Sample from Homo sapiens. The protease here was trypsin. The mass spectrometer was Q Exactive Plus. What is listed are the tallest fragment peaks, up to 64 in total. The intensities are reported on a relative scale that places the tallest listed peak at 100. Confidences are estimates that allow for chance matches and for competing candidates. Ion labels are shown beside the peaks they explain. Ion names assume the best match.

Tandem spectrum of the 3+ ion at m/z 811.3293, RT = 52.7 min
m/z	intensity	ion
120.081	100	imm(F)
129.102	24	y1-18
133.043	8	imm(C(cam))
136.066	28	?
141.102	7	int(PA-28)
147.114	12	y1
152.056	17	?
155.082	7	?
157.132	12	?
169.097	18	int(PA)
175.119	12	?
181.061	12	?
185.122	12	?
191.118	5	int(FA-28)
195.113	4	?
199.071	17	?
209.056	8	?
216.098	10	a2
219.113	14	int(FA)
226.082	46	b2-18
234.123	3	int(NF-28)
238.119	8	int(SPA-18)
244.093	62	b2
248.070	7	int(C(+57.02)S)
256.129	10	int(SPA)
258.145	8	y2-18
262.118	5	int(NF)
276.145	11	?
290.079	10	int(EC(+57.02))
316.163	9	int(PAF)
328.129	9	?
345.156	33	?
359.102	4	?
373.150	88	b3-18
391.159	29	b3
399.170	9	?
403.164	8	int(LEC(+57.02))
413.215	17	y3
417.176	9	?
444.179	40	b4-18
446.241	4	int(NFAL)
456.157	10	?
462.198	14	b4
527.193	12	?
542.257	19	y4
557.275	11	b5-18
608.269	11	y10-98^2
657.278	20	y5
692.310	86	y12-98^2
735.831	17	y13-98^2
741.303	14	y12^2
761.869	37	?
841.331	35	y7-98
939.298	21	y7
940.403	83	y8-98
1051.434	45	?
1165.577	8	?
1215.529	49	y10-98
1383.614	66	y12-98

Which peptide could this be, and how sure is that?
ENFALEC(+57.02)SPAFQVS(+79.97)DDEHEK (very strong)

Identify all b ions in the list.
b2, b3 and b4.

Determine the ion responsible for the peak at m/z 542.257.
At m/z 542.257: y4, corresponding to the last 4 residues (EHEK), charge 1+.